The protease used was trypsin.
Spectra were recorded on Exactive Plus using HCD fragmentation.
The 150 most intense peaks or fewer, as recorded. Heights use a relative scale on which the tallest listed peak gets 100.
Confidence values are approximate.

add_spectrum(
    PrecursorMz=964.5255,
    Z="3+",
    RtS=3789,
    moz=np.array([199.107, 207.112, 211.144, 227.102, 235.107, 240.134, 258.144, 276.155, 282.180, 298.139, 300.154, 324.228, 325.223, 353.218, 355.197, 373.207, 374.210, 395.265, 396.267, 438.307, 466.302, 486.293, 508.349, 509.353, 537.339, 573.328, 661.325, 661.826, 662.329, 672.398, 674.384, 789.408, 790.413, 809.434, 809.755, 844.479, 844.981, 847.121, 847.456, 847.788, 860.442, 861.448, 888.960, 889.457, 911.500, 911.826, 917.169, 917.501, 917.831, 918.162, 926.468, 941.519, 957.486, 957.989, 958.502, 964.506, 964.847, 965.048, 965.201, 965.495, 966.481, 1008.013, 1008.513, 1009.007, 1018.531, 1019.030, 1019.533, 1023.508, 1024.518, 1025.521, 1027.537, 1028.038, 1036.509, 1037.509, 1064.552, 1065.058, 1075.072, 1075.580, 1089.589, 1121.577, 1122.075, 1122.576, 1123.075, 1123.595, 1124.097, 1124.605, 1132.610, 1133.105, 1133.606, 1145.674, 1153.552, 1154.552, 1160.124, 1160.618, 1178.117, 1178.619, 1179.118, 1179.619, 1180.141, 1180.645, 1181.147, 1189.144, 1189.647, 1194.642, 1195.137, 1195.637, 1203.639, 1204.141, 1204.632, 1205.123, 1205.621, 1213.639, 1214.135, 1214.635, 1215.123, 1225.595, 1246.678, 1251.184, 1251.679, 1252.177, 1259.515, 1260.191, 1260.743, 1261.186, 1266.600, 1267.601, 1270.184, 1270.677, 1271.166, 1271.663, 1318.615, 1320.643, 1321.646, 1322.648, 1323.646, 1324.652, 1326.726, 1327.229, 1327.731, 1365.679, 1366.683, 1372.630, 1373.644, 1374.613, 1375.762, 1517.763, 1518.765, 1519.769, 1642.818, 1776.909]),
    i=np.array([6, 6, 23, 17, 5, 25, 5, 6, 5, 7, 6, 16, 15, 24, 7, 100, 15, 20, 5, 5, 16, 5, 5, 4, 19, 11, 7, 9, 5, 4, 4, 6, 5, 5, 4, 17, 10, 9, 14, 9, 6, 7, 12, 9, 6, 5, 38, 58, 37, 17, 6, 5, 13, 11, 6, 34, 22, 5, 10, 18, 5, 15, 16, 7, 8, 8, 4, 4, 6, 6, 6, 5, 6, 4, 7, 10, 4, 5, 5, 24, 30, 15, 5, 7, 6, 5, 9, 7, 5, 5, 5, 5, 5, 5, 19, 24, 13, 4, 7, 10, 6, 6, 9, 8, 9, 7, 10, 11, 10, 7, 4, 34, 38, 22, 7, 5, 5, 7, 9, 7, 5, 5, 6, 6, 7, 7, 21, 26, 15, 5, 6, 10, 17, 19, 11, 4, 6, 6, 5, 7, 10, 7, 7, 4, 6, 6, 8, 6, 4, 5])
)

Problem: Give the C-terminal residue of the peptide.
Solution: Lysine, K.

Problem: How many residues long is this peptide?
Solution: Residue count: 28.

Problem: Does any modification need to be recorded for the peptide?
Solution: No modification to report.

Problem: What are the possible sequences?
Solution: AAPIIAINLTHGTGTEADRFAVVSIPEK (99%)

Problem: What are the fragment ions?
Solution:
276.16: y2
373.21: y3
486.29: y4
573.33: y5
672.40: y6
1145.67: y10
860.44: y16++
1776.91: y17
888.96: y17++
957.49: y18++
1008.01: y19++
1064.55: y20++
1121.58: y21++
1178.12: y22++
1213.64: y23++
1270.18: y24++
1326.73: y25++
917.17: y26+++
240.13: b3
353.22: b4
466.30: b5
537.34: b6
1160.12: b23++
1203.64: b24++
1260.19: b25++
258.14: y2-H2O
355.20: y3-H2O
1261.19: y24-H2O++
1194.64: b24-H2O++
1251.18: b25-H2O++
325.22: a4
438.31: a5
199.11: internal PE-CO
211.14: internal PI
227.10: internal PE
282.18: internal API
324.23: internal PII
395.27: internal APII
508.35: internal PIIAI
374.21: y3 iso1
396.27: internal APII iso1
889.46: y17++ iso1
917.50: y26+++ iso1
917.83: y26+++ iso2
918.16: y26+++ iso3
957.99: y18++ iso1
1008.51: y19++ iso1
1009.01: y19++ iso2
1065.06: y20++ iso1
1122.08: y21++ iso1
1122.58: y21++ iso2
1123.08: y21++ iso3
1160.62: b23++ iso1
1178.62: y22++ iso1
1179.12: y22++ iso2
1179.62: y22++ iso3
1195.14: b24-H2O++ iso1
1195.64: b24-H2O++ iso2
1204.14: b24++ iso1
1214.14: y23++ iso1
1214.64: y23++ iso2
1251.68: b25-H2O++ iso1
1252.18: b25-H2O++ iso2
1270.68: y24++ iso1
1327.23: y25++ iso1
1327.73: y25++ iso2
Looks chimeric with: AYTYDNGSEKEIPVPAEYADEVASLR (3+), giving b2 235.11, y6 674.38, y7 789.41, y9 1023.51, y12 1320.64